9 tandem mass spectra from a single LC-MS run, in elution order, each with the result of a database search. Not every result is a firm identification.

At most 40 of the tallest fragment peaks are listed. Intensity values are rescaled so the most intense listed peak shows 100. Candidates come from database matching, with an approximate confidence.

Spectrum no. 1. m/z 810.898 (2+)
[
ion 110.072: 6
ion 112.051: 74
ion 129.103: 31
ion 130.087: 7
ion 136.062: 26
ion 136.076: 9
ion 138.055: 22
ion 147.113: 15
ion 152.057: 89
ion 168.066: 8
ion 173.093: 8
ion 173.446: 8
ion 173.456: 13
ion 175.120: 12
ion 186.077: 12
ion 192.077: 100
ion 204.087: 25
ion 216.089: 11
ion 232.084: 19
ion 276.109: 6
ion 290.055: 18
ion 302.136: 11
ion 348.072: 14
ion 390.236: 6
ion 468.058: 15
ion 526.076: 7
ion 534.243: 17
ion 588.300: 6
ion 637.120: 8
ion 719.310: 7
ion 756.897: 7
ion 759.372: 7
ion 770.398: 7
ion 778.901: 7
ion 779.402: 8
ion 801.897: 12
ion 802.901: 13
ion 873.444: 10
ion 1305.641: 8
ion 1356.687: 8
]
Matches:
1) EGLM(ox)TTVHSTTATQK 55%
2) none of these 45%
Fragment ions: 129.10 (y1-H2O) | 147.11 (y1) | 801.90 (parent-H2O++) | 873.44 (y8) | 779.40 (parent-CH4SO++ M+1) | 778.90 (parent-CH4SO++) | 130.09 (y1-NH3) | 110.07 (H immonium)

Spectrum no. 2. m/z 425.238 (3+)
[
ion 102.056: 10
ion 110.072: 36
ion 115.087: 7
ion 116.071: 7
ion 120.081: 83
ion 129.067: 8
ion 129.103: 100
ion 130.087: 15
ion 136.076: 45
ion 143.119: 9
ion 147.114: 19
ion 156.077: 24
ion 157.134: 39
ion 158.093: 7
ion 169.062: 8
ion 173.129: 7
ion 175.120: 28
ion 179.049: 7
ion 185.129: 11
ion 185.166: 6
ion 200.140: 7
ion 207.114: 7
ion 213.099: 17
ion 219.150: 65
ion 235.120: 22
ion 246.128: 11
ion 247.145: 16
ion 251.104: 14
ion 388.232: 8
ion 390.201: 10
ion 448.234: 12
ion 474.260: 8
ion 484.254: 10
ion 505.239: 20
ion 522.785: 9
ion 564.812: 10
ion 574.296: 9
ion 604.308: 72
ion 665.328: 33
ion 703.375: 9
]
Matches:
1) TKPHVNIGTIGH 85%
2) none of these 15%
Peptide ends: one end was not made by the enzyme
Fragment ions: 110.07 (H immonium) | 156.08 (y1) | 213.10 (y2) | 484.25 (y5) | 522.79 (y10++) | 474.26 (y9++)

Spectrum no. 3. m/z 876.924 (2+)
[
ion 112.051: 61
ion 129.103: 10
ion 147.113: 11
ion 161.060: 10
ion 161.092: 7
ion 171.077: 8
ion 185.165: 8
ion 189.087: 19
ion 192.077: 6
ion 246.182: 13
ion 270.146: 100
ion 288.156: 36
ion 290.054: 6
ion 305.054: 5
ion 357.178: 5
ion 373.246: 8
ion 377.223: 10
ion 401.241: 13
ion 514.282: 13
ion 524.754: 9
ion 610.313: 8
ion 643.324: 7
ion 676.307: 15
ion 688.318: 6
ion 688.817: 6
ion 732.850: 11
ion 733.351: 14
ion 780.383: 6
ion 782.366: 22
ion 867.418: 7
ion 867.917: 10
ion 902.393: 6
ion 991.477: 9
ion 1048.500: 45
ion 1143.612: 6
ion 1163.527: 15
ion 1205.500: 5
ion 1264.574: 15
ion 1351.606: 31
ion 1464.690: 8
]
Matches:
1) TSVISTDGPNHEHMVK with an M+1 precursor 99%
Fragment ions: 270.15 (b3-H2O) | 1048.50 (y9) | 288.16 (b3) | 1351.61 (y12) | 189.09 (b2) | 1163.53 (y10) | 1264.57 (y11) | 676.31 (y12++) | 733.35 (y13++ M+1) | 401.24 (b4) | 246.18 (y2) | 514.28 (y4) | 732.85 (y13++) | 147.11 (y1) | 377.22 (y3) | 867.92 (parent-NH3++) | 129.10 (y1-H2O) | 991.48 (y8) | 524.75 (y9++) | 373.25 (a4) | 171.08 (b2-H2O) | 1464.69 (y13) | 867.42 (parent-H2O++) | 643.32 (y5) | 161.09 (a2) | 780.38 (y6) | 688.82 (b13++ M+1) | 688.32 (b13++)

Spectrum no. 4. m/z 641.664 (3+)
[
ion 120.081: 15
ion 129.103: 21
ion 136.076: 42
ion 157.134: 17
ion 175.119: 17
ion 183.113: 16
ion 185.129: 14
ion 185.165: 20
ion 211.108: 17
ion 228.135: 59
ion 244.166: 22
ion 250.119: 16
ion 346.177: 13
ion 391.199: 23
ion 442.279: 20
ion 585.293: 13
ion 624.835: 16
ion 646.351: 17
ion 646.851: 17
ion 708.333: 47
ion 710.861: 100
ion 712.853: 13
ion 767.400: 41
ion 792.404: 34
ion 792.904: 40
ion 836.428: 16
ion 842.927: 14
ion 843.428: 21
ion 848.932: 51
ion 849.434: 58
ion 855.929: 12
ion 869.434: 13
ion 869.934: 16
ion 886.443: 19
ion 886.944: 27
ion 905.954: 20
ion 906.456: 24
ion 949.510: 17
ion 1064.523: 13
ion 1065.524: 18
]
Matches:
1) LAAEIVDAFNDQGGAFKR with an M+1 precursor 40%
2) none of these 60%
Fragment ions: 157.13 (a2) | 175.12 (y1) | 869.93 (y16++ M+1) | 120.08 (F immonium) | 185.13 (b2) | 712.85 (y13++) | 869.43 (y16++)

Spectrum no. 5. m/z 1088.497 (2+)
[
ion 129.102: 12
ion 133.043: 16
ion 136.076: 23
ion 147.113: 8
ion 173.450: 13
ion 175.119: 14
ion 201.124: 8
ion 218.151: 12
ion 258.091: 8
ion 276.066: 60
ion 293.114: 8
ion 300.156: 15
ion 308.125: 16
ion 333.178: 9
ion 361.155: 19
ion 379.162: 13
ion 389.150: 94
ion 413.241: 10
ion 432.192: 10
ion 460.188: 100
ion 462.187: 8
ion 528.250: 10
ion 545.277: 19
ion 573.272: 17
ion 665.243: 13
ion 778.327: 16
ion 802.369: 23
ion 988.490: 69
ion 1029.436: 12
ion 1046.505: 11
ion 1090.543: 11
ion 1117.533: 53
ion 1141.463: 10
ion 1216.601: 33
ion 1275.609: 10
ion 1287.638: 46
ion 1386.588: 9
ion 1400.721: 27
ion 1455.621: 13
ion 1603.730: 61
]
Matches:
1) C(cam)DIALPC(cam)ATQNELDLEDAK 99%
Peptide ends: one end was not made by the enzyme
Fragment ions: 460.19 (b4) | 389.15 (b3) | 1603.73 (y14) | 276.07 (b2) | 802.37 (y14++) | 545.28 (a5) | 361.16 (a3) | 573.27 (b5) | 133.04 (a1) | 300.16 (int DIA) | 129.10 (y1-H2O) | 218.15 (y2) | 1046.51 (y9) | 413.24 (int DIAL) | 432.19 (a4) | 1275.61 (y11) | 333.18 (y3) | 258.09 (int PC(cam)) | 201.12 (y2-NH3) | 147.11 (y1)

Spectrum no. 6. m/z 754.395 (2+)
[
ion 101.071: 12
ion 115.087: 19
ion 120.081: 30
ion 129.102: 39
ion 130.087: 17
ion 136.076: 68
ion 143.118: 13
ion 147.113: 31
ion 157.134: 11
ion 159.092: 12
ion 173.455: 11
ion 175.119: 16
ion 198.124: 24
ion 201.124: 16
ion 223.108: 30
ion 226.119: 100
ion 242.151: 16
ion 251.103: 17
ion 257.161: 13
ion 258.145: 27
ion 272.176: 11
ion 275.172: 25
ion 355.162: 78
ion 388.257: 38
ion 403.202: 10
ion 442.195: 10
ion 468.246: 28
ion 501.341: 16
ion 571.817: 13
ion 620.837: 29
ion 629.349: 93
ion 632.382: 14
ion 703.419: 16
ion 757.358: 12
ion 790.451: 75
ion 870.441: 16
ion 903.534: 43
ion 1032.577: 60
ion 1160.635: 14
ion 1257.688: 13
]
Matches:
1) YSPQQ(deam)LSAMILQK 95%
Fragment ions: 226.12 (int PQ) | 629.35 (y11++) | 355.16 (int PQQ(deam)) | 790.45 (y7) | 136.08 (Y immonium) | 1032.58 (y9) | 903.53 (y8) | 129.10 (y1-H2O) | 388.26 (y3) | 147.11 (y1) | 223.11 (a2) | 620.84 (y11-NH3++) | 468.25 (int PQQ(deam)L) | 258.15 (y2-NH3) | 275.17 (y2) | 198.12 (int PQ-CO) | 251.10 (b2) | 130.09 (y1-NH3) | 201.12 (int LS) | 501.34 (y4) | 242.15 (int LQ) | 703.42 (y6) | 632.38 (y5) | 1160.64 (y10) | 257.16 (y2-H2O) | 571.82 (y10-H2O++) | 1257.69 (y11) | 101.07 (Q immonium) | 403.20 (int LSAM) | 442.20 (int SPQQ(deam))

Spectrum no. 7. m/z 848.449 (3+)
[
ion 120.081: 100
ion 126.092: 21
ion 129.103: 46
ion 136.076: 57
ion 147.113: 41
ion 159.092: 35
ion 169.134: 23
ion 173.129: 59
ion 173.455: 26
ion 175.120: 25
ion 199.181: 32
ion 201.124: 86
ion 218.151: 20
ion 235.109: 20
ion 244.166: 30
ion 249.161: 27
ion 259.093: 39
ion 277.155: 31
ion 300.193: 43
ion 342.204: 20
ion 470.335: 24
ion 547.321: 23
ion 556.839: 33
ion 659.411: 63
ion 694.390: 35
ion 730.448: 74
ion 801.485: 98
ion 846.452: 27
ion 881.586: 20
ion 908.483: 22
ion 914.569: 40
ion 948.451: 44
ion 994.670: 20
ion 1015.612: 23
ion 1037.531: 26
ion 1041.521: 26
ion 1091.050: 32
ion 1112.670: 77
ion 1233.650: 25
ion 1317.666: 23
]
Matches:
1) TVVWNGPMGVFENPTLAAGTIAVAK 40%
2) none of these 60%
Fragment ions: 120.08 (F immonium) | 801.49 (y9) | 201.12 (b2) | 1112.67 (y12) | 730.45 (y8) | 659.41 (y7) | 173.13 (a2) | 129.10 (y1-H2O) | 300.19 (b3) | 147.11 (y1) | 914.57 (y10) | 159.09 (W immonium) | 556.84 (y12++) | 1041.52 (b10) | 1015.61 (y11) | 218.15 (y2)

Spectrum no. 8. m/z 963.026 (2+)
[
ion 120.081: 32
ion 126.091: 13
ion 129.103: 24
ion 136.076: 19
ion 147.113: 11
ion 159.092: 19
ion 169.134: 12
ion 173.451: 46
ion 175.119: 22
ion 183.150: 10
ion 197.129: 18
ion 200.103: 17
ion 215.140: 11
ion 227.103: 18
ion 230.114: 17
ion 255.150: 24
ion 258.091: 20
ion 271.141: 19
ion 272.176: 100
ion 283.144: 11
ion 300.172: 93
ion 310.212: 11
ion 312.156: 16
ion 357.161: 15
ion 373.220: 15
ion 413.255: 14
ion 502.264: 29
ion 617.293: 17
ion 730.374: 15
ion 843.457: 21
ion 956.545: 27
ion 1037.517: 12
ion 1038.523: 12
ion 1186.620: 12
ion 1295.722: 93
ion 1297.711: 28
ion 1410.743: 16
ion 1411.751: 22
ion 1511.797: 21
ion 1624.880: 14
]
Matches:
1) WLLTDPEILLLDEPTR with an M+1 precursor 99%
Fragment ions: 272.18 (a2) | 1295.72 (y11) | 300.17 (b2) | 502.26 (y4) | 956.55 (y8) | 1411.75 (y12 M+1) | 175.12 (y1) | 843.46 (y7) | 1511.80 (y13) | 159.09 (W immonium) | 227.10 (int PE) | 197.13 (int LT-H2O) | 617.29 (y5) | 1410.74 (y12) | 373.22 (y3) | 730.37 (y6) | 1624.88 (y14) | 413.26 (b3) | 215.14 (int LT)

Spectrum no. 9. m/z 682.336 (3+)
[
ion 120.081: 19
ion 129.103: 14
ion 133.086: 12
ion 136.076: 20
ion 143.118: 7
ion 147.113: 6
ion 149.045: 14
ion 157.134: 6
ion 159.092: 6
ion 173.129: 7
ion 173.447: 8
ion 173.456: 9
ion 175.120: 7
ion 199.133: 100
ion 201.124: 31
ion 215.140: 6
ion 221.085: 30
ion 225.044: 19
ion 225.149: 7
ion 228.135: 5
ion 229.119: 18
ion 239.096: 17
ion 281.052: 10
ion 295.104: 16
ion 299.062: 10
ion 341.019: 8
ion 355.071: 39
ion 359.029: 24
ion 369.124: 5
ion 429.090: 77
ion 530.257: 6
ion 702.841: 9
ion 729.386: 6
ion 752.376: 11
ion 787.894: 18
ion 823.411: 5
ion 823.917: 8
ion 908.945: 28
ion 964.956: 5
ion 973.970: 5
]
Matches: unknown

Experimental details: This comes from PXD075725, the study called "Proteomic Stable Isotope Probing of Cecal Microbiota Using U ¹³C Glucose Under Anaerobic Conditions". Sample details: organism: mouse cecal microbiota; treatment: 100% U-13C glucose labelling; medium: deoxygenated M9 medium with 0.3 g/L sodium thioglycolate; setting: anaerobic incubation. Protease used: trypsin. Setup: Orbitrap Fusion Lumos, HCD.